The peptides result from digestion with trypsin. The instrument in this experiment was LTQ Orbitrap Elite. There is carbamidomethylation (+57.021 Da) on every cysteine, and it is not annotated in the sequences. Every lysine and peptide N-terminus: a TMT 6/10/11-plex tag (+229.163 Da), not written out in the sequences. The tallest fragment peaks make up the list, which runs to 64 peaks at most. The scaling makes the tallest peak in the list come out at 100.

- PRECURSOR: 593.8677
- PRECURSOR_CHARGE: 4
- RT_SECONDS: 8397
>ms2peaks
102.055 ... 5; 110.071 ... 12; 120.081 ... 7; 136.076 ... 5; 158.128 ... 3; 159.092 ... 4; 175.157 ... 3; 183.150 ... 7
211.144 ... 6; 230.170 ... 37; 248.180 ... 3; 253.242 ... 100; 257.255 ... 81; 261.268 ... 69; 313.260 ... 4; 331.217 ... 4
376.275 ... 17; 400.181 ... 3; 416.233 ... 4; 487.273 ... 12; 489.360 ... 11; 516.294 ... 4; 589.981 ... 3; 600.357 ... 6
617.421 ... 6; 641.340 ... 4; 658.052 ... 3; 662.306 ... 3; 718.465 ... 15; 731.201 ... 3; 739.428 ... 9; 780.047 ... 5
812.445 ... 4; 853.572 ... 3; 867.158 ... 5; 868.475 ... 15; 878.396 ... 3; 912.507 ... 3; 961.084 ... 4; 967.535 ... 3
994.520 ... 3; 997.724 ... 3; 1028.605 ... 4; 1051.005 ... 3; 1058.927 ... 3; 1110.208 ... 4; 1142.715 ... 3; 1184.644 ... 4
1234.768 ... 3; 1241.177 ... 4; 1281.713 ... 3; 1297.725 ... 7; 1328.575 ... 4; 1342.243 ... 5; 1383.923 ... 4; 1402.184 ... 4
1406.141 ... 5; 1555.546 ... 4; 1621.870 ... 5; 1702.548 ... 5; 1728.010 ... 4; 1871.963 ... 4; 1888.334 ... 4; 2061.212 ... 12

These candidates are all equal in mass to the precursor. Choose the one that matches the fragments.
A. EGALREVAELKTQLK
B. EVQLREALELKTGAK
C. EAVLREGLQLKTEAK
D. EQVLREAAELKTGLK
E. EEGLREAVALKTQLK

Choice A, EGALREVAELKTQLK. The b and y ion matches total 9 for A, 2 for B, 1 for C, 3 for D and 6 for E.

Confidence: 0.99
Peak labels:
  376.275 y1 +K
  489.360 y2 +L
  617.421 y3 +Q
  718.465 y4 +T
  416.233 b2 +EG
  487.273 b3 +A
  600.357 b4 +L
  1184.644 b9
  1297.725 b10 +L
  739.428 b5-NH3
  868.475 b6-NH3
  967.535 b7-NH3
  331.217 a1
  102.055 imm E
  230.170 whole tag